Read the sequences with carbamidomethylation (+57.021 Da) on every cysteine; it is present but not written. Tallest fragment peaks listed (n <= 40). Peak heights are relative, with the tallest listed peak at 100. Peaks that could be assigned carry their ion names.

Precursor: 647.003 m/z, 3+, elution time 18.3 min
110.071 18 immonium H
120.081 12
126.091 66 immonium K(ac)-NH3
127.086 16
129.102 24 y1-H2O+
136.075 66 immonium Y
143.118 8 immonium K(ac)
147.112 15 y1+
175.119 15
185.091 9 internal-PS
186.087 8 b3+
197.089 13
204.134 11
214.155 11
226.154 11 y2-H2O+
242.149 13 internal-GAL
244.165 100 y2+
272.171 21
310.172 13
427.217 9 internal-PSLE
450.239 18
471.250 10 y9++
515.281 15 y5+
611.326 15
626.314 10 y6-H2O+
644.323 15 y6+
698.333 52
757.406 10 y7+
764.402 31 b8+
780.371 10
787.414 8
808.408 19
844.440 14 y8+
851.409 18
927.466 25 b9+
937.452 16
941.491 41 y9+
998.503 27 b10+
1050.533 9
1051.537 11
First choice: GGALTHGK[Acetyl]YAPSLEGVDPK
Estimated confidence: 0.99
Mods: acetylation on K8
Intensity explained: 65%
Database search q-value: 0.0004
Protein match: Cytochrome bc1 complex cytochrome c subunit (qcrC, Q9X808)
Species: Streptomyces coelicolor

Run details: The specimen is from Streptomyces coelicolor. Recorded for this sample: strain: M145; material: mycelium cells; medium: TSB with 50 mM glucose; time: log phase, 2 days. Enzymatic digestion was performed using trypsin. Tandem mass spectra were obtained on Q Exactive HF-X by means of HCD fragmentation.